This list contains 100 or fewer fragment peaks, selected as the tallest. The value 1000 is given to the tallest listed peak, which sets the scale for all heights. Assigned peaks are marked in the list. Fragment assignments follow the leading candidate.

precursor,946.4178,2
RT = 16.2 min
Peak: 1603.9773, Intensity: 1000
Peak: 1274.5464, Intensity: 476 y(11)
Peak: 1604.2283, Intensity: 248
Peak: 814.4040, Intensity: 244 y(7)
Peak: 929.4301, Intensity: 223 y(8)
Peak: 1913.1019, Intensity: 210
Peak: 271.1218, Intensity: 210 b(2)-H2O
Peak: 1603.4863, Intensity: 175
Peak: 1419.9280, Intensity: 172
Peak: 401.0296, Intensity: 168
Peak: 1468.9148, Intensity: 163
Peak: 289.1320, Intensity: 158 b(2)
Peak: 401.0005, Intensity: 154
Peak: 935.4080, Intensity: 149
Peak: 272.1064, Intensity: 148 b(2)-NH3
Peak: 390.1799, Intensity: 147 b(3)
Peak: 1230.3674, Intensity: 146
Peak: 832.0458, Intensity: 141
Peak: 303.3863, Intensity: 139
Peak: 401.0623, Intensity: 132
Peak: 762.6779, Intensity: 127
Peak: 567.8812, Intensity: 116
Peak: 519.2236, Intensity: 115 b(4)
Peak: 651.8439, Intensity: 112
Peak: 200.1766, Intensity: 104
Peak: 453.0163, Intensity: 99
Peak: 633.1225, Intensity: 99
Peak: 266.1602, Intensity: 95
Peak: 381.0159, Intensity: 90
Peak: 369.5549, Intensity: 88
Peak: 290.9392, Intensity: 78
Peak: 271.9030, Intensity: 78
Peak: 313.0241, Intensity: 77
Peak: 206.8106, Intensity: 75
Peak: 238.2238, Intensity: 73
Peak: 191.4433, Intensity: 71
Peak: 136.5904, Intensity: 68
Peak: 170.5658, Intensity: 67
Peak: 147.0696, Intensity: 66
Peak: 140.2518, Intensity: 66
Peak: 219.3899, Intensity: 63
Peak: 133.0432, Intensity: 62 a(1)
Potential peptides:
* C[+57.0215]KTEVTDEDGSEEHKK	probable, 90%
Modifications: carbamidomethylation on C1; Calculated monoisotopic mass: 1890.8265 Da; Share of listed intensity explained: 27%; Backbone bonds with an ion: 6 of 15; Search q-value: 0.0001; Protein: Putative gelsolin (G4VIJ1); Location: 236-251; Protein's organism: Schistosoma mansoni; Measured neutral mass: 1890.821 Da; Stretches of unproven order: C1-K2, T6-E8, G10-K16

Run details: Sample origin: Schistosoma mansoni. Conditions of this sample: material: esophageal fragment of adult worm; time: adult, 45 days after mouse infection. Protein cleavage by trypsin. For these measurements the instrument was Q Exactive HF.